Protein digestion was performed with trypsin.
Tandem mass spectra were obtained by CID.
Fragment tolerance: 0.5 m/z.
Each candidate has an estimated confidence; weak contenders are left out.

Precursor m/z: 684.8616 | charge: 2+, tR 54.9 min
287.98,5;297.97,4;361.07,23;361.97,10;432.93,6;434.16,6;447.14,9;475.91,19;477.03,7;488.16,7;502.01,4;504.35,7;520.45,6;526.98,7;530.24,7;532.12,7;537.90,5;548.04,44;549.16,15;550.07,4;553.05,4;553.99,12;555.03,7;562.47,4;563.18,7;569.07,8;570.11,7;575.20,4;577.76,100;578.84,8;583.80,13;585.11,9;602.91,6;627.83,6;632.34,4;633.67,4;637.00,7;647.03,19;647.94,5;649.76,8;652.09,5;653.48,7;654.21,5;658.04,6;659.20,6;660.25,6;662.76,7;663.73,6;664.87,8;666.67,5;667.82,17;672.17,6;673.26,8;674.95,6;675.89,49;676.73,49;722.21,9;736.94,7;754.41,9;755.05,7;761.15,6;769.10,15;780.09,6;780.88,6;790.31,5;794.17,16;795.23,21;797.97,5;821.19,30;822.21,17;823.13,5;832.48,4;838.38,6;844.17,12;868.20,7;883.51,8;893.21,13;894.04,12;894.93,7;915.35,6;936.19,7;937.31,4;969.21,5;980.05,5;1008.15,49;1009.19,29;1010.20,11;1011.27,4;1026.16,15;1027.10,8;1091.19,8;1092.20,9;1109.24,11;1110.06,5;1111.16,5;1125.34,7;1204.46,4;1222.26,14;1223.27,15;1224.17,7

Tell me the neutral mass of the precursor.
1367.709 Da, found by subtracting 1.00728 from the m/z and multiplying the difference by 2.

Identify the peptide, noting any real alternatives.
RFEDVFVDTLK (0.99)

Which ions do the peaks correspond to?
y3 (361.07); b3 (432.93); b7++ (447.14); y4 (475.91); y4 isotope (477.03); b4 (548.04); b4 isotope (549.16); b5 (647.03); b5 isotope (647.94); parent-H2O++ (675.89); parent-NH3++ (676.73); y6 (722.21); b6 (794.17); y7 (821.19); y7 isotope (822.21); b7 (893.21); y8 (936.19); y8 isotope (937.31); b8 (1008.15); b8 isotope (1009.19); b9-H2O (1091.19); b9-NH3 (1092.20); b9 (1109.24); b9 isotope (1110.06); b10 (1222.26)

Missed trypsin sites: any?
After R1; 1 in total.

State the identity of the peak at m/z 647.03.
Ion: b5. m/z: 647.03. Corresponds to the first 5 residues (RFEDV), charge 1+.